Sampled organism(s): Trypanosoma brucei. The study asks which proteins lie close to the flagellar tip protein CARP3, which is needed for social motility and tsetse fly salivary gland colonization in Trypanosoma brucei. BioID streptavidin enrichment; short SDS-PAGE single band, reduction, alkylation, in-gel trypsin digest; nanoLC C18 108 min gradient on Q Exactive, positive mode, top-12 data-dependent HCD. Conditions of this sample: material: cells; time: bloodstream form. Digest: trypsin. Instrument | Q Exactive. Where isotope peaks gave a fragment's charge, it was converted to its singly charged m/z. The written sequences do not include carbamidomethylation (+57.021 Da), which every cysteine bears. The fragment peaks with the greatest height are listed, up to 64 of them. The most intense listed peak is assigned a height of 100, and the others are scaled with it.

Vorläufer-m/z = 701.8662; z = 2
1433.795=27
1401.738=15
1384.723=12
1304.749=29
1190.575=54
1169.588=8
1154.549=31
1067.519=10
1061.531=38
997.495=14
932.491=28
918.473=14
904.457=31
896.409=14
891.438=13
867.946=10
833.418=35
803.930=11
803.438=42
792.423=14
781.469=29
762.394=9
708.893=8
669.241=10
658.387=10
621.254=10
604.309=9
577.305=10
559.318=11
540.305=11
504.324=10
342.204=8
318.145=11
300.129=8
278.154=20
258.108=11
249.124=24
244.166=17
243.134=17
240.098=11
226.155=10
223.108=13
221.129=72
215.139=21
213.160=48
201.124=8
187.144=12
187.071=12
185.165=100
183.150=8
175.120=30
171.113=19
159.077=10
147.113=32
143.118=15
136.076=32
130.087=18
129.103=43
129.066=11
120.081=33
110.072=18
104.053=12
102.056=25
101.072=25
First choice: VLEEENNALLMK - firm, 99%
Modifications: none | Molecular formula: C60H103N15O21S | Calculated mass: 1401.7174 Da | Precursor error: +0.3 ppm | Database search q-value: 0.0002
Annotated peaks:
1433.795=27 = none
1401.738=15 = none
1384.723=12 = none
1304.749=29 = none
1190.575=54 = y10+
1169.588=8 = none
1154.549=31 = none
1067.519=10 = none
1061.531=38 = y9+
997.495=14 = none
932.491=28 = y8+
918.473=14 = none
904.457=31 = none
896.409=14 = none
891.438=13 = none
867.946=10 = none
833.418=35 = none
803.930=11 = none
803.438=42 = none
792.423=14 = none
781.469=29 = none
762.394=9 = none
708.893=8 = none
669.241=10 = none
658.387=10 = none
621.254=10 = none
604.309=9 = none
577.305=10 = none
559.318=11 = none
540.305=11 = none
504.324=10 = y4+
342.204=8 = b3+
318.145=11 = none
300.129=8 = int NNA
278.154=20 = y2+
258.108=11 = none
249.124=24 = none
244.166=17 = none
243.134=17 = none
240.098=11 = none
226.155=10 = none
223.108=13 = none
221.129=72 = none
215.139=21 = none
213.160=48 = b2+
201.124=8 = none
187.144=12 = none
187.071=12 = none
185.165=100 = a2+
183.150=8 = none
175.120=30 = none
171.113=19 = none
159.077=10 = none
147.113=32 = y1+
143.118=15 = none
136.076=32 = none
130.087=18 = y1-NH3+
129.103=43 = y1-H2O+
129.066=11 = none
120.081=33 = none
110.072=18 = none
104.053=12 = immonium M
102.056=25 = immonium E
101.072=25 = none